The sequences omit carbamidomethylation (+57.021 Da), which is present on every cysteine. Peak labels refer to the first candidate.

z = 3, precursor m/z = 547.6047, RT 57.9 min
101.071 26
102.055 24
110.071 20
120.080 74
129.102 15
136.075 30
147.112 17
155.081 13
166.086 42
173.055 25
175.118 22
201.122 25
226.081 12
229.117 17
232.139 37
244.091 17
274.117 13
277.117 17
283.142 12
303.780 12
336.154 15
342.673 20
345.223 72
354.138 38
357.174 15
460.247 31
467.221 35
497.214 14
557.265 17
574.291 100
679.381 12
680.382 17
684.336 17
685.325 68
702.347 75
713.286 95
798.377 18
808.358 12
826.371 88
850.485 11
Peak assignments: 101.071 (immonium Q), 110.071 (immonium H), 175.118 (y1), 201.122 (int DL-28), 229.117 (int DL), 232.139 (y2), 342.673 (y6-18(2+)), 345.223 (y3), 354.138 (b3), 460.247 (y4), 467.221 (b4), 497.214 (int DHIM), 557.265 (y5-17), 574.291 (y5), 684.336 (y6-18), 685.325 (y6-17), 702.347 (y6), 713.286 (b6), 798.377 (a7), 808.358 (b7-18), 826.371 (b7)
Suggested sequence: TDHIMDLLQNDLGR (prob. 99%)
Elemental formula: C68H113N21O24S
Theoretical neutral mass: 1639.7988 Da
Mass error: -4.0 ppm
Intensity explained: 68%
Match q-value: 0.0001
Termini: one end was not made by the enzyme
Stretches of unproven order: T1-H3, M5-D6

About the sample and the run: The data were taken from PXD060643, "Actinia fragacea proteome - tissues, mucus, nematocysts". Material from Actinia fragacea was analysed. The sample: extract: SDT buffer protein extract, trypsin digest. Enzymatic digestion was performed using trypsin. Instrument = Q Exactive HF; fragmentation = HCD.